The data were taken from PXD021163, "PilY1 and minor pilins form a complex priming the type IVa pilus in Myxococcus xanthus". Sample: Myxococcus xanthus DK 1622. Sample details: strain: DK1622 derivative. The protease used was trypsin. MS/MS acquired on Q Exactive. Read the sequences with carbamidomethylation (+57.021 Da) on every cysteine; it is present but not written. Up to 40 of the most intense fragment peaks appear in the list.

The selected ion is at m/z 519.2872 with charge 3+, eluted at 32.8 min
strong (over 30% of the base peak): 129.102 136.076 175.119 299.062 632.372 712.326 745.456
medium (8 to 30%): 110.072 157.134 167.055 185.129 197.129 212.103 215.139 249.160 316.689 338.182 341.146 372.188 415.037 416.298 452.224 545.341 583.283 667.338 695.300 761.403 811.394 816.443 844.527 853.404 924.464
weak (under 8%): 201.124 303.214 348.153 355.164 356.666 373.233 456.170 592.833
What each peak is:
y(1): 175.12
y(2): 303.21
y(3): 416.30
y(4): 545.34
y(5): 632.37
y(5)++: 316.69
y(6): 745.46
y(6)++: 373.23
y(7): 844.53
y(10)++: 592.83
b(3): 372.19
b(5): 583.28
b(6): 712.33
b(6)++: 356.67
b(7): 811.39
b(3)-NH3: 355.16
b(6)-NH3: 695.30
b(6)-NH3++: 348.15
internal IS: 201.12
internal PN: 212.10
internal QDP: 341.15
internal DPNE: 456.17
Sequence: KQDPNEVISEIKR (confidence 99%)
Modified residues: none
Formula: C66H114N20O23
Monoisotopic mass: 1554.8366 Da
Precursor error: +2.1 ppm
Backbone bonds with an ion: 9 of 12
Protein: Protein transporter, outer bacterial membrane secretin (Secretin) family (MXAN_3106, Q1D7R4)
Protein positions: 97-109
Taxon: Myxococcus xanthus
Precursor neutral mass: 1554.840 Da